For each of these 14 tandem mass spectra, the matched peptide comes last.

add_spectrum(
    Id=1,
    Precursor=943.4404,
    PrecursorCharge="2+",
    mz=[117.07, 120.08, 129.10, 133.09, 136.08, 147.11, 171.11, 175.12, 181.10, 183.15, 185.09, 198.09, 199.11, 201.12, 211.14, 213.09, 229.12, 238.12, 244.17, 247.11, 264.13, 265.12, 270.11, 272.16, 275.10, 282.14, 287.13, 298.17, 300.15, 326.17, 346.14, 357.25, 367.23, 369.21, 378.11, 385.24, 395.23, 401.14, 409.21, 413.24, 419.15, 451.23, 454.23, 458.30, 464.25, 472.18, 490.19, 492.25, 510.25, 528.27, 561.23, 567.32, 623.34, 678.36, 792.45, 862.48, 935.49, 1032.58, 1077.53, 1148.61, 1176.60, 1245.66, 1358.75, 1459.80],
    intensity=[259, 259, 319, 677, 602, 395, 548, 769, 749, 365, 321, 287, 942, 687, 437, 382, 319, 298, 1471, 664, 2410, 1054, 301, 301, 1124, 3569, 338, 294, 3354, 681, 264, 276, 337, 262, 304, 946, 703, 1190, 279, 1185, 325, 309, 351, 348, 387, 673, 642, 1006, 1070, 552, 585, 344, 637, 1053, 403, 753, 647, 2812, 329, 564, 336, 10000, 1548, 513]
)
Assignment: EYGSAAMVDMMLETLPK - highly likely, 90%
Molecular formula: C81H132N18O27S3; Precursor error: -0.5 ppm; Cleavages seen: 6 of 16
Marked peaks:
ion	m/z
y1-H2O	129.10
immonium Y	136.08
y1	147.11
y2	244.17
a2	265.12
b2-H2O	275.10
y3	357.25
b4-H2O	419.15
y4	458.30
b5-H2O	490.19
b6-H2O	561.23
y9	1077.53
y10	1176.60

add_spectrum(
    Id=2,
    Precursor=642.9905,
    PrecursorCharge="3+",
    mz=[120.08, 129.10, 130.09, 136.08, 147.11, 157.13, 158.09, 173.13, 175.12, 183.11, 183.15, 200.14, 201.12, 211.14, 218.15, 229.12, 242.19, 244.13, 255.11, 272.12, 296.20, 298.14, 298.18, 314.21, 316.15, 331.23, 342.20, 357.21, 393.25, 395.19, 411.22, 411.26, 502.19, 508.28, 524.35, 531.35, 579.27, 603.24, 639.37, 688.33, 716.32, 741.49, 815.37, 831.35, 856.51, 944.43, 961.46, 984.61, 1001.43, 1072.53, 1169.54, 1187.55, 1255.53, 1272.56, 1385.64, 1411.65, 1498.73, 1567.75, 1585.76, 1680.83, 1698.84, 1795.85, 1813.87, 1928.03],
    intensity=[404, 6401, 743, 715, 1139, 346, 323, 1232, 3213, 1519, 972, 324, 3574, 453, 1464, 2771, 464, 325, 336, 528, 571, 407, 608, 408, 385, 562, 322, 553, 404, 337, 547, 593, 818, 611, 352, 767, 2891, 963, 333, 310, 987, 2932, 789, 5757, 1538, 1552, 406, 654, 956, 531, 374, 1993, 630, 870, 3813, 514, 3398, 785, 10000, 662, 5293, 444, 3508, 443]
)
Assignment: LDISIIDRGESFYQDR - almost certain, 99%
Molecular formula: C84H131N23O29; Precursor error: +0.7 ppm; Cleavages seen: 10 of 15
Marked peaks:
ion	m/z
immonium F	120.08
immonium Y	136.08
y1-NH3	158.09
y1	175.12
a2	201.12
b2	229.12
int. DIS-H2O	298.14
a3	314.21
int. DIS	316.15
b3	342.20
b4-H2O	411.22
y9++	579.27
y6	815.37
y8	1001.43
y10-NH3	1255.53
y10	1272.56
y11	1385.64
y12	1498.73
y13-H2O	1567.75
y13	1585.76
y14-H2O	1680.83
y14	1698.84
y15-H2O	1795.85
y15	1813.87

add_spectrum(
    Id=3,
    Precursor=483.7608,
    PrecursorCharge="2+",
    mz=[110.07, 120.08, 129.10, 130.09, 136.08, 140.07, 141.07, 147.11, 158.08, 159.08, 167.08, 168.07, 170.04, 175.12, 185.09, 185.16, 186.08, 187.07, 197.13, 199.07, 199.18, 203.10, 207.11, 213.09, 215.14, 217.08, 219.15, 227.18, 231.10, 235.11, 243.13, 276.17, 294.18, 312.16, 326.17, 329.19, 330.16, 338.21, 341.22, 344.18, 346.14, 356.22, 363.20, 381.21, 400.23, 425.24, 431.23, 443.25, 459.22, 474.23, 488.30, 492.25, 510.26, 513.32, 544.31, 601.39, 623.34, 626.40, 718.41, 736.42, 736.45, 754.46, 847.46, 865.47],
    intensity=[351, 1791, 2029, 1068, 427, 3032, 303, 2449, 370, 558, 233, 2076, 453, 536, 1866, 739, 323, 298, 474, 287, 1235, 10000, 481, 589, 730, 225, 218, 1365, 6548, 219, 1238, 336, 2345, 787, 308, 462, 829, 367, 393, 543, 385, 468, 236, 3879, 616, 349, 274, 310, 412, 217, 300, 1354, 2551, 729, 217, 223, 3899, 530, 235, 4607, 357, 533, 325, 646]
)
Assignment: TEILESFK - almost certain, 99%
Molecular formula: C44H71N9O15; Precursor error: +0.1 ppm; Cleavages seen: 7 of 7
Marked peaks:
ion	m/z
immonium F	120.08
y1-H2O	129.10
y1-NH3	130.09
y1	147.11
int. ES-H2O	199.07
int. IL-CO	199.18
a2	203.10
int. SF-CO	207.11
b2-H2O	213.09
int. EI-CO	215.14
int. ES	217.08
int. IL	227.18
b2	231.10
int. SF	235.11
int. EI	243.13
y2-H2O	276.17
y2	294.18
int. LES-H2O	312.16
b3-H2O	326.17
int. LES	330.16
int. EIL-H2O	338.21
b3	344.18
int. EIL	356.22
y3-H2O	363.20
y3	381.21
y4-H2O	492.25
y4	510.26
y5	623.34
y6-H2O	718.41
y6	736.42
y7-H2O	847.46
y7	865.47

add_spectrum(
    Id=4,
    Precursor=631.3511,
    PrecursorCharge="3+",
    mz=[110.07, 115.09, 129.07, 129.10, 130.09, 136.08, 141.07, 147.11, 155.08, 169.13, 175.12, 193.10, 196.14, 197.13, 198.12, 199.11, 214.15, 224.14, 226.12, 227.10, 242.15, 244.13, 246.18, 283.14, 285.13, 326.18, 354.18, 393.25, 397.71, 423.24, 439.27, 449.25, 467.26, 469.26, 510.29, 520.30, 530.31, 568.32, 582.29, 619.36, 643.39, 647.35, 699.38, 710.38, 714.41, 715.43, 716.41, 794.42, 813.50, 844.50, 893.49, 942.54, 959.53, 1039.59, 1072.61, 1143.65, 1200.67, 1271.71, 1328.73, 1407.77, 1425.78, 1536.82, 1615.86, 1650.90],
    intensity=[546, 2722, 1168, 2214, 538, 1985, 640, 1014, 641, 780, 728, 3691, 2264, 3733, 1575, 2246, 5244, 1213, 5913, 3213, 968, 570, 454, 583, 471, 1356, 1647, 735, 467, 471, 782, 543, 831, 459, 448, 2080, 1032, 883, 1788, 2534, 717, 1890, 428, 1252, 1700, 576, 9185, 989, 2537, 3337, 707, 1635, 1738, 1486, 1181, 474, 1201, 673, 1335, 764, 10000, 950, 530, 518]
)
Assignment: QLPQPGAGALDKPPVFTR - almost certain, 99%
Molecular formula: C86H138N24O24; Precursor error: -0.1 ppm; Cleavages seen: 13 of 17; Organism: Spodoptera frugiperda
Marked peaks:
ion	m/z
int. GA	129.07
int. PG	155.08
int. PV-CO	169.13
y1	175.12
int. PV	197.13
int. PQ-CO	198.12
a2	214.15
b2-H2O	224.14
int. PQ	226.12
b2	242.15
int. DK	244.13
int. QPG	283.14
int. QPGA	354.18
y3	423.24
a4	439.27
b4-H2O	449.25
b4	467.26
y5	619.36
y6-NH3	699.38
y6	716.41
y7	844.50
y8	959.53
y9	1072.61
y10	1143.65
y11	1200.67
y12	1271.71
y13	1328.73
y14-H2O	1407.77
y14	1425.78
y15-NH3	1536.82
y16	1650.90

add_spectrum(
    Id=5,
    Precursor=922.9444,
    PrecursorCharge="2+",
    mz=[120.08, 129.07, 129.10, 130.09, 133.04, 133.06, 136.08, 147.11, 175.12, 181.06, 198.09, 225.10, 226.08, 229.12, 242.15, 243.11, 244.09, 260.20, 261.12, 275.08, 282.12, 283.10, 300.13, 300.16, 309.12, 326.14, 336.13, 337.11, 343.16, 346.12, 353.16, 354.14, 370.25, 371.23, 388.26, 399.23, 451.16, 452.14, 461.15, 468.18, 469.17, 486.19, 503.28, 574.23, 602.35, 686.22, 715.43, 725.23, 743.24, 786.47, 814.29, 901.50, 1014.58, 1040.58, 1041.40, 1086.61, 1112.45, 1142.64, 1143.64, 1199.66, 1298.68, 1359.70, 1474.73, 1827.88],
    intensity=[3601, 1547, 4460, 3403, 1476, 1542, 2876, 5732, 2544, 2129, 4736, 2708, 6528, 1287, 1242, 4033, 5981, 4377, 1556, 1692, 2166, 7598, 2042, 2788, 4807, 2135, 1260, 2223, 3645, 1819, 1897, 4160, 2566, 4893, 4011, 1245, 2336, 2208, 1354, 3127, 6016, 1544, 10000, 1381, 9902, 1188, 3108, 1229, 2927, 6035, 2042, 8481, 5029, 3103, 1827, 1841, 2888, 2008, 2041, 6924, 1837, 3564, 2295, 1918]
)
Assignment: QNGADC(+57.02)GGAIDAIVDQIK - almost certain, 99%
Molecular formula: C75H125N23O29S; Precursor error: +0.4 ppm; Cleavages seen: 14 of 17
Marked peaks:
ion	m/z
int. GA	129.07
y1-H2O	129.10
y1-NH3	130.09
immonium C(cam)	133.04
y1	147.11
b2-H2O	225.10
b2-NH3	226.08
int. ID	229.12
int. QI	242.15
b2	243.11
int. DQ	244.09
y2	260.20
int. C(+57.02)GG	275.08
b3-H2O	282.12
b3-NH3	283.10
int. VDQ	343.16
int. C(+57.02)GGA	346.12
b4-H2O	353.16
b4-NH3	354.14
y3-H2O	370.25
y3-NH3	371.23
y3	388.26
int. DAIV	399.23
b5-H2O	468.18
b5-NH3	469.17
b5	486.19
y4	503.28
y5	602.35
b7-NH3	686.22
y6	715.43
b8-NH3	743.24
y7	786.47
b9-NH3	814.29
y8	901.50
y9	1014.58
b11-H2O	1041.40
b12-H2O	1112.45
y11	1142.64
y12	1199.66
y13	1359.70
y14	1474.73

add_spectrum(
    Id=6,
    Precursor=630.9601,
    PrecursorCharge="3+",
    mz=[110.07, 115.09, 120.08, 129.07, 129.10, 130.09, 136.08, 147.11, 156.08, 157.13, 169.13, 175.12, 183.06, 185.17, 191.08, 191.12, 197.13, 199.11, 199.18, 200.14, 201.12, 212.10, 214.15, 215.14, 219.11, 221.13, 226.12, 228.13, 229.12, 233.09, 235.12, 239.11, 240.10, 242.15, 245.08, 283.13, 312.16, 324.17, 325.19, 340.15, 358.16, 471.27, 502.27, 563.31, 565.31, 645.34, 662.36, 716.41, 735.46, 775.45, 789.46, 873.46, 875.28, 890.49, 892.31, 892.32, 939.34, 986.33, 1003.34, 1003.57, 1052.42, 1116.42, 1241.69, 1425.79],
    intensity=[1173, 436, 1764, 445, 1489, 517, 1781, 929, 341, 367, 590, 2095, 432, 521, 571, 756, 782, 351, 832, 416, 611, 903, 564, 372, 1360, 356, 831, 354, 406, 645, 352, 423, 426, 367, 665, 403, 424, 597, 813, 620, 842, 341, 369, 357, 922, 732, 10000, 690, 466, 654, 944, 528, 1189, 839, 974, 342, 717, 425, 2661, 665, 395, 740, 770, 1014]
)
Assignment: SGM(+15.99)SHDEDQLIPNLYR - highly likely, 90%
Molecular formula: C79H123N23O29S; Precursor error: +0.4 ppm; Cleavages seen: 6 of 15
Marked peaks:
ion	m/z
immonium H	110.07
immonium Y	136.08
y1	175.12
int. NL-CO	200.14
int. PN	212.10
int. QL-CO	214.15
int. NL	228.13
int. QL	242.15
int. DE	245.08
int. IPN	325.19
y4	565.31
y5-NH3	645.34
y5	662.36
y6	775.45
b8	875.28
b9-CH4SO	939.34
b9-NH3	986.33
b9	1003.34
b10-CH4SO	1052.42
b10	1116.42

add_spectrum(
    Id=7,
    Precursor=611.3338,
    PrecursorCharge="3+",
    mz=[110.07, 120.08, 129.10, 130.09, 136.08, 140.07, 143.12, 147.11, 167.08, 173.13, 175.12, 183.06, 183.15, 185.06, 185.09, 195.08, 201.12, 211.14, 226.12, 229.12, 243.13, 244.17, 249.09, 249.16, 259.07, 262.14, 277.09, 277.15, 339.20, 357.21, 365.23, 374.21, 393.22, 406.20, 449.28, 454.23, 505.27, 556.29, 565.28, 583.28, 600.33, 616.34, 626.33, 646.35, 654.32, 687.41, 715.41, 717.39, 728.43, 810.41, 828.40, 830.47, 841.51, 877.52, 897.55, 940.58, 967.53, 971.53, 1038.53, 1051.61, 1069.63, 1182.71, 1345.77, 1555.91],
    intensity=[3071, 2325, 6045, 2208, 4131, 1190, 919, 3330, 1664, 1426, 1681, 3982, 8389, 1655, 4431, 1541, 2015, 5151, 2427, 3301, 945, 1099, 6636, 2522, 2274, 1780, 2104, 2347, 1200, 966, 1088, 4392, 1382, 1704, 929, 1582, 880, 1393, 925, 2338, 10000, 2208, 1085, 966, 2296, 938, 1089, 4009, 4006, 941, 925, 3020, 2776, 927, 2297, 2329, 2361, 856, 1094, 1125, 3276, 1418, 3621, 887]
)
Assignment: M(+15.99)EPIYLEVIKPQIDK - almost certain, 99%
Molecular formula: C84H138N18O25S; Precursor error: -0.3 ppm; Cleavages seen: 10 of 14
Marked peaks:
ion	m/z
y1-H2O	129.10
y1-NH3	130.09
immonium Y	136.08
y1	147.11
a2	249.09
b2-H2O	259.07
y2	262.14
b2	277.09
int. PQI	339.20
y3-H2O	357.21
int. PIY	374.21
int. YLE	406.20
int. PQID	454.23
int. YLEV	505.27
y5	600.33
int. PIYLE	616.34
y6	728.43
y7	841.51
y8	940.58
y9-H2O	1051.61
y9	1069.63
y10	1182.71
y11	1345.77
y13	1555.91

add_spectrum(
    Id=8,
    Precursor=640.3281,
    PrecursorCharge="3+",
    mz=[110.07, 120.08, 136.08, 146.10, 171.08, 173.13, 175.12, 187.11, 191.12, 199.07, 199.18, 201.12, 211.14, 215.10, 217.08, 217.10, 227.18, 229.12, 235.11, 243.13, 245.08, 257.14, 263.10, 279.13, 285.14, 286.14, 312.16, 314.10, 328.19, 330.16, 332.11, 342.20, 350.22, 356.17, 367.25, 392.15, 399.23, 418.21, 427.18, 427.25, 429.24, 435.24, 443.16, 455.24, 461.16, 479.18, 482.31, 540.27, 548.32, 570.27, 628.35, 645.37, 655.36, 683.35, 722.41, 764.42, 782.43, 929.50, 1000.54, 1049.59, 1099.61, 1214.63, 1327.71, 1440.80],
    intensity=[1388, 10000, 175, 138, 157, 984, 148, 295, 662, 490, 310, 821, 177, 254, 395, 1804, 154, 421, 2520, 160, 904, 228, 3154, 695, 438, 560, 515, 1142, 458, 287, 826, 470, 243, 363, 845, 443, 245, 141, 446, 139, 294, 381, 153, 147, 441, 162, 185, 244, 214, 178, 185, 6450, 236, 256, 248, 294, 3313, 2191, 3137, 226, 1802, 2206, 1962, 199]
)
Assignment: DVAIISEAASSGISLQSDR - highly likely, 90%
Molecular formula: C79H135N23O32; Precursor error: -1.0 ppm; Cleavages seen: 5 of 18
Marked peaks:
ion	m/z
y1	175.12
a2	187.11
b2	215.10
b3	286.14
b4	399.23
y8-H2O++	429.24
b13	1214.63

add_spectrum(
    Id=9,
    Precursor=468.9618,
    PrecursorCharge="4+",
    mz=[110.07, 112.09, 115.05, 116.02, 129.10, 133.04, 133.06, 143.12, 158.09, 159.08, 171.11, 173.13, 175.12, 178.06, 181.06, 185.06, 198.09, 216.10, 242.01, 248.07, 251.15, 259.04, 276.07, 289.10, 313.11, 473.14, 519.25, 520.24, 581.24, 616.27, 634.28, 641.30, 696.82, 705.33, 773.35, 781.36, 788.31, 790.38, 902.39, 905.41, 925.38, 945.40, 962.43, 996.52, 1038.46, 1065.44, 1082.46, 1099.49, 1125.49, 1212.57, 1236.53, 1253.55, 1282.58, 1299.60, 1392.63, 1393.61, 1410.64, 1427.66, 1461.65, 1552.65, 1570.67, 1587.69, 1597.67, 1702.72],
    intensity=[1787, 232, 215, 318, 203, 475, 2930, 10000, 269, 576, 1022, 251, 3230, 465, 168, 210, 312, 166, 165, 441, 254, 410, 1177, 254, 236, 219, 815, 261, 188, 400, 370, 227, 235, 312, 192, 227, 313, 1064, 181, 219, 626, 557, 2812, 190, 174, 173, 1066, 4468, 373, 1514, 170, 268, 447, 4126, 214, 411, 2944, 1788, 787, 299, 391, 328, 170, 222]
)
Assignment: GIDC(+57.02)QSLHGDRDQTDR - almost certain, 99%
Molecular formula: C72H117N27O30S; Precursor error: +0.0 ppm; Cleavages seen: 12 of 15
Marked peaks:
ion	m/z
immonium H	110.07
immonium R-NH3	112.09
immonium C(cam)	133.04
a2	143.12
y1-NH3	158.09
b2	171.11
y1	175.12
int. QS-H2O	198.09
int. QS	216.10
int. DC(+57.02)-CO	248.07
int. LH	251.15
int. DC(+57.02)	276.07
int. C(+57.02)Q	289.10
y4	519.25
y5-H2O	616.27
y5	634.28
y11-H2O++	641.30
y12-H2O++	705.33
y6-NH3	773.35
y6	790.38
y7	905.41
y8-NH3	945.40
y8	962.43
b10-H2O	1065.44
y9-NH3	1082.46
y9	1099.49
y10	1212.57
y11-NH3	1282.58
y11	1299.60
y12-NH3	1410.64
y12	1427.66
y13-NH3	1570.67
y13	1587.69
y14	1702.72

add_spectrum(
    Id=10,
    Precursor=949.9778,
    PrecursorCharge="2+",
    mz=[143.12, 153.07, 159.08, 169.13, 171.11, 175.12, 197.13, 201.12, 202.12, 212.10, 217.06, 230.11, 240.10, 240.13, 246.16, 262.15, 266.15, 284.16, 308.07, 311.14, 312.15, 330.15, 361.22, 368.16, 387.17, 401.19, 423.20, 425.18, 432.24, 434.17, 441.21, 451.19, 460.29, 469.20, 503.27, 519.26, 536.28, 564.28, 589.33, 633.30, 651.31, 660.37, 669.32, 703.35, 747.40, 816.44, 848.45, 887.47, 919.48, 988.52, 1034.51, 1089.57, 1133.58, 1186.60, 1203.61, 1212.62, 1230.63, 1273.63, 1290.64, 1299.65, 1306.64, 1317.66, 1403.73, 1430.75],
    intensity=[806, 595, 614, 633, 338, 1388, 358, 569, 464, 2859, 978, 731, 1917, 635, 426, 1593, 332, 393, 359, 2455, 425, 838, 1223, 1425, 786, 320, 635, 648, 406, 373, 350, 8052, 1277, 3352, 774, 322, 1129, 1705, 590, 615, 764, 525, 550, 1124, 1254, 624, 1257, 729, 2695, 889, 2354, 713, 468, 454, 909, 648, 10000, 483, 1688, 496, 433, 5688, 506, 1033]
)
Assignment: (-17.03)-QQAGTLSPVDATSAEVVSR - almost certain, 99%
Molecular formula: C79H131N23O31; Precursor error: +1.5 ppm; Cleavages seen: 17 of 18
Marked peaks:
ion	m/z
int. GT	159.08
int. PV-CO	169.13
y1	175.12
int. PV	197.13
int. LS	201.12
a2	212.10
int. AGT	230.11
b2	240.10
y2	262.15
int. SPV-H2O	266.15
int. SPV	284.16
b3	311.14
int. PVD	312.15
y3	361.22
b4	368.16
a5	441.21
b5-H2O	451.19
y4	460.29
b5	469.20
b6-H2O	564.28
y5	589.33
b7-H2O	651.31
y6	660.37
b7	669.32
y7	747.40
y8	848.45
y9	919.48
y10	1034.51
y11	1133.58
y12-H2O	1212.62
y12	1230.63
y13-H2O	1299.65
y13	1317.66
y14	1430.75

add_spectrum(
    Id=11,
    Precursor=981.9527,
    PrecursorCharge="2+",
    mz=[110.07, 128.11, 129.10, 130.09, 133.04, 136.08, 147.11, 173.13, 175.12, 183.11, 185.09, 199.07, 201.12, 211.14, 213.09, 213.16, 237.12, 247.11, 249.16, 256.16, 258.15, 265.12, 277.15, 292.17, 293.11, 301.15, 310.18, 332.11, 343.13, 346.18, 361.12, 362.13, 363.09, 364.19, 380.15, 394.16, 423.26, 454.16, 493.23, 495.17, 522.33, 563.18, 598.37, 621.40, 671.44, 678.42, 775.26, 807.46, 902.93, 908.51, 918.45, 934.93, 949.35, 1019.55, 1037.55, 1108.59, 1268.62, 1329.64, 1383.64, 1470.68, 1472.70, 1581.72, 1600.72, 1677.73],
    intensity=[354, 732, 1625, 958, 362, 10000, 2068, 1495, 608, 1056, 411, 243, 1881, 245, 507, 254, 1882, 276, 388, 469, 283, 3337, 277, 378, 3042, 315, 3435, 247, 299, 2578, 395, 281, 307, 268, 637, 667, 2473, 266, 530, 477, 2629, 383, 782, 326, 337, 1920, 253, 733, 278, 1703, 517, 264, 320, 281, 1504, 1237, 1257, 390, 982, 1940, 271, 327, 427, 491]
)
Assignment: VTYESDC(+57.02)AETEGVVLYK - almost certain, 99%
Molecular formula: C85H131N19O32S; Precursor error: -1.0 ppm; Cleavages seen: 15 of 16
Marked peaks:
ion	m/z
y1-H2O	129.10
y1-NH3	130.09
immonium C(cam)	133.04
immonium Y	136.08
y1	147.11
a2	173.13
b2-H2O	183.11
b2	201.12
int. VL	213.16
int. TY-CO	237.12
int. TY-H2O	247.11
int. LY-CO	249.16
int. GVV	256.16
int. TY	265.12
int. LY	277.15
y2-H2O	292.17
int. YE	293.11
y2	310.18
int. ESD	332.11
b3-H2O	346.18
int. C(+57.02)AE	361.12
int. YES-H2O	362.13
b3	364.19
int. YES	380.15
int. TYE	394.16
y3	423.26
b4	493.23
int. YESD	495.17
y4	522.33
y5	621.40
y6	678.42
y7	807.46
y8	908.51
y9-H2O	1019.55
y9	1037.55
y10	1108.59
y11	1268.62
y12	1383.64
y13	1470.68

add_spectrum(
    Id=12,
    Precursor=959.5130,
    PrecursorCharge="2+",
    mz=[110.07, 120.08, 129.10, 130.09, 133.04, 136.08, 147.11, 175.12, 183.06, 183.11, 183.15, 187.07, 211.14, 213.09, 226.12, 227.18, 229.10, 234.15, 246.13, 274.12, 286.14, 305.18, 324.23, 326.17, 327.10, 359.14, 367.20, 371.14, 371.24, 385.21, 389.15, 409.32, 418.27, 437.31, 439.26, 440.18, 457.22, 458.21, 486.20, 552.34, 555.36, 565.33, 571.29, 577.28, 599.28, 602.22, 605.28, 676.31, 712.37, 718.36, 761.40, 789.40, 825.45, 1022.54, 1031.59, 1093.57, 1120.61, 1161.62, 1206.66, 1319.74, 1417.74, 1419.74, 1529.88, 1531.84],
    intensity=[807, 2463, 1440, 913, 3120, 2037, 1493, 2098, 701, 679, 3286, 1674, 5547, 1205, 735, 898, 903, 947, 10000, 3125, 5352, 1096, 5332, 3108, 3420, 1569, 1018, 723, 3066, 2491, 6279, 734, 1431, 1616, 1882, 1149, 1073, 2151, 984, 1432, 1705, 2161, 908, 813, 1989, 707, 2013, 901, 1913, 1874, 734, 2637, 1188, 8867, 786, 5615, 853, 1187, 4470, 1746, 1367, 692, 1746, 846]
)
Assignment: C(+57.02)IDPLLLAPTC(+57.02)VFLASK - almost certain, 99%
Molecular formula: C87H144N20O24S2; Precursor error: +0.6 ppm; Cleavages seen: 12 of 16
Marked peaks:
ion	m/z
immonium F	120.08
y1-H2O	129.10
y1-NH3	130.09
a1	133.04
y1	147.11
int. PL-CO	183.15
int. PL	211.14
int. DP	213.09
int. LL	227.18
y2	234.15
a2	246.13
b2	274.12
y3	305.18
int. PLL	324.23
int. IDP	326.17
int. PTC(+57.02)	359.14
b3-H2O	371.14
b3	389.15
y4	418.27
int. PLLL	437.31
int. IDPL	439.26
a4	458.21
b4	486.20
y5	565.33
a5	571.29
b5	599.28
int. PTC(+57.02)VF	605.28
b6	712.37
int. PTC(+57.02)VFL	718.36
b7	825.45
y9	1022.54
y10	1093.57
y11	1206.66
y12	1319.74
y14	1529.88

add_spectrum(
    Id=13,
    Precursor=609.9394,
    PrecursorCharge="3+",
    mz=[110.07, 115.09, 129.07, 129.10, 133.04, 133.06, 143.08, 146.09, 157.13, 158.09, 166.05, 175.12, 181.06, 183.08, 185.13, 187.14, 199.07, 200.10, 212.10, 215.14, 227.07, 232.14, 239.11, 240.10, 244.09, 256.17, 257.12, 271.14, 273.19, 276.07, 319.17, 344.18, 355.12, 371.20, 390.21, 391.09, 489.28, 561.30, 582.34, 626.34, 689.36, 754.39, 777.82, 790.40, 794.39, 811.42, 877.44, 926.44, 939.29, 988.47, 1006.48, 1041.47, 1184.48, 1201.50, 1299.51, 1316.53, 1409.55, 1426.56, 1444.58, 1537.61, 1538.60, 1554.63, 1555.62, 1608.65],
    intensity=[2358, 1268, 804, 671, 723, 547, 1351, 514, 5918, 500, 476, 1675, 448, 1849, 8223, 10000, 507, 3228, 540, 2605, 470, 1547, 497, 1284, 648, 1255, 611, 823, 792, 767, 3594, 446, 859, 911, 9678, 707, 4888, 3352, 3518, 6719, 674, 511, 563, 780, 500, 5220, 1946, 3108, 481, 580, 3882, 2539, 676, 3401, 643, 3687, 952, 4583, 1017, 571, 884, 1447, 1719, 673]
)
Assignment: IAAQQDC(+57.02)DDGQHVASGR - almost certain, 99%
Molecular formula: C71H114N26O29S; Precursor error: -0.1 ppm; Cleavages seen: 15 of 16
Marked peaks:
ion	m/z
immonium H	110.07
int. AA-CO	115.09
immonium C(cam)	133.04
int. AA	143.08
a2	157.13
y1-NH3	158.09
y1	175.12
b2	185.13
int. AQ	200.10
y2	232.14
int. QD	244.09
b3	256.17
int. QQ	257.12
int. AAQ	271.14
int. DC(+57.02)	276.07
y3	319.17
y4	390.21
int. DC(+57.02)D	391.09
y5	489.28
y6	626.34
y7	754.39
y14-H2O++	777.82
y8-NH3	794.39
y8	811.42
y9	926.44
y10	1041.47
y11	1201.50
y12-NH3	1299.51
y12	1316.53
y13-H2O	1426.56
y13	1444.58
y14-H2O	1554.63
y14-NH3	1555.62

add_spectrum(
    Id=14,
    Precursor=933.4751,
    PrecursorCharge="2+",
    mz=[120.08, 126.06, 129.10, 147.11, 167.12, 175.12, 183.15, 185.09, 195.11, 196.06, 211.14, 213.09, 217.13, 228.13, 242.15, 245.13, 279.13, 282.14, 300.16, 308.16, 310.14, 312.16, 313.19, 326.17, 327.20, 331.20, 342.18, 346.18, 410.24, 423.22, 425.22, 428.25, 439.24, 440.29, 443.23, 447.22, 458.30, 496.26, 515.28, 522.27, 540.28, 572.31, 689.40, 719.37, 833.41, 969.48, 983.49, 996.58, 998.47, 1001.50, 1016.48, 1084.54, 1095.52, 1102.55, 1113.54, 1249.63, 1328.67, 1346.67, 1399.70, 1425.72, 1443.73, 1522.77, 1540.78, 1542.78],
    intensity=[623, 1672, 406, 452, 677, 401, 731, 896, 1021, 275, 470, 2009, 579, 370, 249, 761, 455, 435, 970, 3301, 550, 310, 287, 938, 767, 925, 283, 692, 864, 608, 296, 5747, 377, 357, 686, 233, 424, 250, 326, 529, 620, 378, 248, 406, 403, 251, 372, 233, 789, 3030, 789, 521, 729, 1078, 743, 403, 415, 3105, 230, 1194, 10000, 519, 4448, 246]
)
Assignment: DPLPPPFTPANFGSPPSK - almost certain, 99%
Molecular formula: C88H128N20O25; Precursor error: -0.2 ppm; Cleavages seen: 14 of 17
Marked peaks:
ion	m/z
immonium F	120.08
y1-H2O	129.10
y1	147.11
int. PP-CO	167.12
int. PL-CO	183.15
a2	185.09
int. PP	195.11
int. PL	211.14
b2	213.09
int. PF-CO	217.13
int. PF	245.13
int. SPP	282.14
b3-H2O	308.16
y3-H2O	313.19
b3	326.17
y3	331.20
int. PPF	342.18
int. PFT	346.18
y4-H2O	410.24
b4	423.22
y4	428.25
int. PPPF	439.24
int. PPFT	443.23
y5	515.28
int. PPPFT	540.28
y6	572.31
y7	719.37
y8	833.41
y10-H2O	983.49
y10	1001.50
y11-H2O	1084.54
y11	1102.55
y12	1249.63
y13-H2O	1328.67
y13	1346.67
y14-H2O	1425.72
y14	1443.73
y15-H2O	1522.77
y15	1540.78

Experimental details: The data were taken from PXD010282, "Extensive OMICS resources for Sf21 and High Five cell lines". Organisms in this study: Spodoptera frugiperda and Trichoplusia ni. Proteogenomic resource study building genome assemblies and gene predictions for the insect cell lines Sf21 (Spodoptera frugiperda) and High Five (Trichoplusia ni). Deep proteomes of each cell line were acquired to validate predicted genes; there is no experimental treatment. Digestion protease: trypsin. Where isotope peaks gave a fragment's charge, it was converted to its singly charged m/z.